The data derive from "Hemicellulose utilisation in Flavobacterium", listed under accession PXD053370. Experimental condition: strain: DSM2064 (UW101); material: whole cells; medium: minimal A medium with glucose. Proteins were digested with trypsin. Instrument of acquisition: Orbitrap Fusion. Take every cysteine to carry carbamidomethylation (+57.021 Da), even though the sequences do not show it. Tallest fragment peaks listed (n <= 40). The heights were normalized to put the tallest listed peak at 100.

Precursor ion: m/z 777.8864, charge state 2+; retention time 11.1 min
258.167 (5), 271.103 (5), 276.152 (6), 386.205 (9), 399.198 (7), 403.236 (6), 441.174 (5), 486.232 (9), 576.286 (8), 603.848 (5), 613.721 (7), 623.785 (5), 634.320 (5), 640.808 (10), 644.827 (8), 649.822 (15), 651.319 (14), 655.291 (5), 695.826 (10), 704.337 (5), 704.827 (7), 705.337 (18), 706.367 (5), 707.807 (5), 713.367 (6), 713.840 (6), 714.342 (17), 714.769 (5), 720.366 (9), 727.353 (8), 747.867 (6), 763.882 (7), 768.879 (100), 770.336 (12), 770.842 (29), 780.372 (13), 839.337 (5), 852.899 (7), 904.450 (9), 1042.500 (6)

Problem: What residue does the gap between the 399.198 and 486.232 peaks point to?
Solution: The separation is 87.034, consistent with serine (S) at residue mass 87.032.

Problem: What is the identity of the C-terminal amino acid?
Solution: K, lysine.

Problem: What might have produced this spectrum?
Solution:
1. EKQQHSIFASHDK, probability 0.99

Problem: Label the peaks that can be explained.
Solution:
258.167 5 ?
271.103 5 ?
276.152 6 ?
386.205 9 b_3
399.198 7 y_3
403.236 6 ?
441.174 5 ?
486.232 9 y_4
576.286 8 y_10-H2O 2+
603.848 5 ?
613.721 7 ?
623.785 5 ?
634.320 5 ?
640.808 10 y_11-NH3 2+
644.827 8 ?
649.822 15 ?
651.319 14 b_5
655.291 5 ?
695.826 10 b_12-H2O 2+
704.337 5 y_6
704.827 7 b_12 2+
705.337 18 ?
706.367 5 ?
707.807 5 ?
713.367 6 y_12 2+
713.840 6 ?
714.342 17 ?
714.769 5 ?
720.366 9 ?
727.353 8 ?
747.867 6 ?
763.882 7 ?
768.879 100 precursor-H2O 2+
770.336 12 ?
770.842 29 ?
780.372 13 ?
839.337 5 ?
852.899 7 ?
904.450 9 y_8
1042.500 6 ?

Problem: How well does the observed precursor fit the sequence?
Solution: Calculation gives m/z 777.8866, hence an error of -0.3 ppm.

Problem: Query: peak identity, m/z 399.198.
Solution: The ion y_3 gives the peak at m/z 399.198; it corresponds to the last 3 residues (HDK), charge 1+.